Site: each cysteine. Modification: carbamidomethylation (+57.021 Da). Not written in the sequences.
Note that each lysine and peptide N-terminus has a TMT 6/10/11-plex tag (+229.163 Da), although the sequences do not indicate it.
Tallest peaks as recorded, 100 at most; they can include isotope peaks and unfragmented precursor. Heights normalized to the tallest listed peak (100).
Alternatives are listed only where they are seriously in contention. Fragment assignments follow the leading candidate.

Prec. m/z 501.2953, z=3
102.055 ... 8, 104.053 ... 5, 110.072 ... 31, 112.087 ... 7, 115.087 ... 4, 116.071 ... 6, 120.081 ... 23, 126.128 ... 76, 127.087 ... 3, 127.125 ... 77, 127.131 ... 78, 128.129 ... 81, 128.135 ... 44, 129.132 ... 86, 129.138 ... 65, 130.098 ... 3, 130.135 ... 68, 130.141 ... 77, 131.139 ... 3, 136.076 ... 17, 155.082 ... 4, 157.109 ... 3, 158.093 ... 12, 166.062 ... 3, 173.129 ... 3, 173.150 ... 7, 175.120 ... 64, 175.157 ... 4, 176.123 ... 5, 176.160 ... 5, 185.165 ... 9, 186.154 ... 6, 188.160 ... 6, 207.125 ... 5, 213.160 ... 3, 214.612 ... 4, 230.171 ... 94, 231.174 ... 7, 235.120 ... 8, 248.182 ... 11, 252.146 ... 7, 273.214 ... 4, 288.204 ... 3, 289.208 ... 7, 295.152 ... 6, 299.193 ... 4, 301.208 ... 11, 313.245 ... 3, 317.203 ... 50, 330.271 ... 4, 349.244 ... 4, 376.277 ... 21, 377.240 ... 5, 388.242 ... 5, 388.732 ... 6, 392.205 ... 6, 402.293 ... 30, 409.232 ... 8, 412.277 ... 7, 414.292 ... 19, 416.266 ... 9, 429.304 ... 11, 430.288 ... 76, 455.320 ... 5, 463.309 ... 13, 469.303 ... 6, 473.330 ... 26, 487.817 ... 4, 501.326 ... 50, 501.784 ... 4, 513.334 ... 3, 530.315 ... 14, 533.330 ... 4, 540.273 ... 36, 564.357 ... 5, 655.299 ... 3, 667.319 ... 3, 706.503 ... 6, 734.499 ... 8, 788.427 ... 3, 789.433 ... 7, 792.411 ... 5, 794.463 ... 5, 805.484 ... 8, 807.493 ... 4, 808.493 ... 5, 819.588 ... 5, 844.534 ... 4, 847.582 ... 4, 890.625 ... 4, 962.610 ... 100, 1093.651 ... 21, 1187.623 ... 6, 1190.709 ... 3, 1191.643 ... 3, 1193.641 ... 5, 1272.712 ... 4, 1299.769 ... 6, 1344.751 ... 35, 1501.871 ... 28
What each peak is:
104.053 → imm(M)
110.072 → imm(H)
112.087 → imm(R-NH3)
120.081 → imm(F)
126.128 → tag reporter
127.125 → tag reporter
127.131 → tag reporter
128.129 → tag reporter
128.135 → tag reporter
129.132 → tag reporter
129.138 → tag reporter
130.135 → tag reporter
130.141 → tag reporter
131.139 → tag reporter
157.109 → y1-H2O
158.093 → y1-NH3
175.120 → y1
176.123 → y1 iso1
230.171 → cleaved tag
231.174 → cleaved tag iso1
295.152 → y2-NH3
349.244 → a1
377.240 → b1
392.205 → y3-NH3
409.232 → y3
540.273 → y4
655.299 → y5
706.503 → a2
734.499 → b2
819.588 → a3
847.582 → b3
962.610 → b4
1093.651 → b5
1190.709 → b6
1501.871 → prec
Hits:
1) FKIDMPHR, firm
Elemental formula: C63[13C]8H114N16[15N]2O15S
Mass error: -0.0 ppm
Share of listed intensity explained: 64%
Bond coverage: 7 of 7
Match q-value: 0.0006
Protein match: Protein kinase C theta type (PRKCQ, Q04759)
Position in protein: 226-233
Observed mass: 1500.864 Da

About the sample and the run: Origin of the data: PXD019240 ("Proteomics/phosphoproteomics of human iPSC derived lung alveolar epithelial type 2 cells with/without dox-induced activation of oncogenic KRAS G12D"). The origin of the sample is Homo sapiens. Sample conditions: strain: iPSC line with NKX2-1 GFP and SFTPC tdTomato reporters; material: iPSC-derived alveolar epithelial type 2 cells; genotype: doxycycline-inducible KRAS G12D in AAVS1; extract: whole proteome; tmt mix: doxycycline vs vehicle. The digestion used trypsin. The measurements were made on Q Exactive HF-X. Fragments with a clear isotope pattern were recalculated as singly charged ions.